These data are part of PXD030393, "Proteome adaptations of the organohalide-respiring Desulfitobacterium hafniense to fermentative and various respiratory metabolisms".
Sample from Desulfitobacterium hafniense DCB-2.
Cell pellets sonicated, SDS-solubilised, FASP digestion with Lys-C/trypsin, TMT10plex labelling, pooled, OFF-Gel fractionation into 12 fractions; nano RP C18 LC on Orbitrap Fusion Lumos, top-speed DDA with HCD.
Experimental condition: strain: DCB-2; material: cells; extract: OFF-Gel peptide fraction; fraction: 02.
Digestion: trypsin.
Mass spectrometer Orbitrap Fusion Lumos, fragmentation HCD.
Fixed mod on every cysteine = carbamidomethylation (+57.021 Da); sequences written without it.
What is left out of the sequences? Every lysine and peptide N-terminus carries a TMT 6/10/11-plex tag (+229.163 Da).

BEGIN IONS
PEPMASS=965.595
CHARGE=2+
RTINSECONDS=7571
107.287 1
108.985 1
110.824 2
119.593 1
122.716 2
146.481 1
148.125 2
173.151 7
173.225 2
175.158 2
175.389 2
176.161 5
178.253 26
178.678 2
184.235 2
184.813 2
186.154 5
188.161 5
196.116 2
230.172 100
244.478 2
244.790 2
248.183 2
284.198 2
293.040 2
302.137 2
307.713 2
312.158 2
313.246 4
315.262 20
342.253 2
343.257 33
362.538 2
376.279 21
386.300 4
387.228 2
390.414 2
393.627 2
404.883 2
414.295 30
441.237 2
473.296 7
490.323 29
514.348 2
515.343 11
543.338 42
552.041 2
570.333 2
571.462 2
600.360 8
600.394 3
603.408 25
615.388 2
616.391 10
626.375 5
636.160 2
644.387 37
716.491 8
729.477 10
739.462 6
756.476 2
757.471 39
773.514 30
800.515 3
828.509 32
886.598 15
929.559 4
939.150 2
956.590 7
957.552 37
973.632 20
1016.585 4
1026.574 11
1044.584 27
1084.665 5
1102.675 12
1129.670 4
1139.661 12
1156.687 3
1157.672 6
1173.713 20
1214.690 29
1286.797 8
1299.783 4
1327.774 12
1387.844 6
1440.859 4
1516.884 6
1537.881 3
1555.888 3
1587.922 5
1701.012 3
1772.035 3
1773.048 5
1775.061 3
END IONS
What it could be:
1. LAETLAESLGLLNK (0.99)
Modifications: only the fixed ones
Elemental formula: C81[13C]8H154N18[15N]2O26
Explained intensity: 84%
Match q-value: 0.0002
Organism: Desulfitobacterium hafniense
Measured neutral mass: 1929.175 Da
Order taken from the database: none
Ion assignments: 230.172 is intact tag | 284.198 is internal LGL | 302.137 is internal AET | 315.262 is a1 | 343.257 is b1 | 376.279 is y1 | 386.300 is a2 | 414.295 is b2 | 473.296 is y2-NH3 | 490.323 is y2 | 515.343 is a3 | 543.338 is b3 | 603.408 is y3 | 616.391 is a4 | 626.375 is b4-H2O | 644.387 is b4 | 716.491 is y4 | 729.477 is a5 | 739.462 is b5-H2O | 757.471 is b5 | 773.514 is y5 | 800.515 is a6 | 828.509 is b6 | 886.598 is y6 | 929.559 is a7 | 956.590 is p-H2O²⁺ | 957.552 is b7 | 973.632 is y7 | 1016.585 is a8 | 1026.574 is b8-H2O | 1044.584 is b8 | 1084.665 is y8-H2O | 1102.675 is y8 | 1129.670 is a9 | 1139.661 is b9-H2O | 1156.687 is y9-NH3 | 1157.672 is b9 | 1173.713 is y9 | 1214.690 is b10 | 1286.797 is y10 | 1299.783 is a11 | 1327.774 is b11 | 1387.844 is y11 | 1440.859 is b12 | 1516.884 is y12 | 1537.881 is b13-NH3 | 1587.922 is y13